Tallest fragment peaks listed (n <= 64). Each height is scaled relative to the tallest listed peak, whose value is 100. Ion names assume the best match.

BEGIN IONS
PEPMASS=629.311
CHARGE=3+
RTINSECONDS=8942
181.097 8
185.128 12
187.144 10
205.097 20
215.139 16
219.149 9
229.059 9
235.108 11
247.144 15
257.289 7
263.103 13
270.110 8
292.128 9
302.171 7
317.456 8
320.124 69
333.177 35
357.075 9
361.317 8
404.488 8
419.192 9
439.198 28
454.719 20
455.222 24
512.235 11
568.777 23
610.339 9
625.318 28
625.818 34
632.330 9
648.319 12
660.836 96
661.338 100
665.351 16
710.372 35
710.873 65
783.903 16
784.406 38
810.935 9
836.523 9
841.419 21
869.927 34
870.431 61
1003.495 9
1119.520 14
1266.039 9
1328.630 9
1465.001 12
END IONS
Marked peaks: 665.351 is y5+ | 333.177 is y5++ | 454.719 is y7++ | 512.235 is y8++ | 568.777 is y9++ | 625.318 is y10++ | 660.836 is y11++ | 710.372 is y12++ | 783.903 is y13++ | 841.419 is y14++ | 869.927 is y15++ | 205.097 is b2+ | 320.124 is b3+ | 648.319 is y5-NH3+ | 1119.520 is y9-NH3+ | 292.128 is a3+ | 185.128 is internal AL | 219.149 is internal FV-CO | 235.108 is internal DF-CO | 247.144 is internal FV | 263.103 is internal DF | 419.192 is internal GDFV | 625.818 is y10++ isotope | 661.338 is y11++ isotope | 870.431 is y15++ isotope
Rank 1: FGDFVALLDQDNRYGR, almost certain
Elemental formula: C84H124N24O26
Calculated monoisotopic mass: 1884.9119 Da
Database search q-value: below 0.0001
Taxon: Chlorobaculum tepidum
Observed mass: 1884.911 Da

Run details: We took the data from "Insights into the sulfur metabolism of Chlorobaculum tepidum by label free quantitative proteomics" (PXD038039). Sample species: Chlorobaculum tepidum TLS. The protein sample was treated with trypsin for digestion. Spectra were acquired by HCD fragmentation.